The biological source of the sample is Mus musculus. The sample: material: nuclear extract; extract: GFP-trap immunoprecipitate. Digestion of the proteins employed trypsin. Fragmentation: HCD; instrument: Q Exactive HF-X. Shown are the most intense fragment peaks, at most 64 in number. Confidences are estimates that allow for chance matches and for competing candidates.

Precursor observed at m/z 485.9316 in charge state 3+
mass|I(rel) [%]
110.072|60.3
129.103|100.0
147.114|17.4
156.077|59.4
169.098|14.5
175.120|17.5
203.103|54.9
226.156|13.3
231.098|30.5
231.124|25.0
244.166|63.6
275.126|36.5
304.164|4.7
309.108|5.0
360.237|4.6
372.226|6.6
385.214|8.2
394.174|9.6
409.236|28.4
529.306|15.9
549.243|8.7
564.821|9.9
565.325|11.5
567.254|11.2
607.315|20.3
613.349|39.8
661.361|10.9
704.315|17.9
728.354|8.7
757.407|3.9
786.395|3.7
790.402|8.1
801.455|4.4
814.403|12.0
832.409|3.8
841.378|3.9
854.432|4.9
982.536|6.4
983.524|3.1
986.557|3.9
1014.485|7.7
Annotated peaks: 129.103 [y1-H2O], 147.114 [y1], 203.103 [a2], 226.156 [y2-H2O], 231.098 [b2], 244.166 [y2], 409.236 [y13+++], 529.306 [y11++], 564.821 [y12++], 565.325 [y12++ 13C], 613.349 [y13++], 801.455 [y8], 986.557 [y10]
Suggested sequence: TEPAAGKETGAAKPK (0.99)
Mods: none; Calculated monoisotopic mass: 1454.7729 Da; Mass error: +0.0 ppm; Backbone bonds with an ion: 7 of 14; Protein match: CLK4-associating serine/arginine rich protein (Clasrp, Q8CFC7); Position in protein: 551-565; Protein's organism: Mus musculus; Precursor neutral mass: 1454.773 Da; Order not shown by the fragments: T1-E2, G6-K7, E8-K13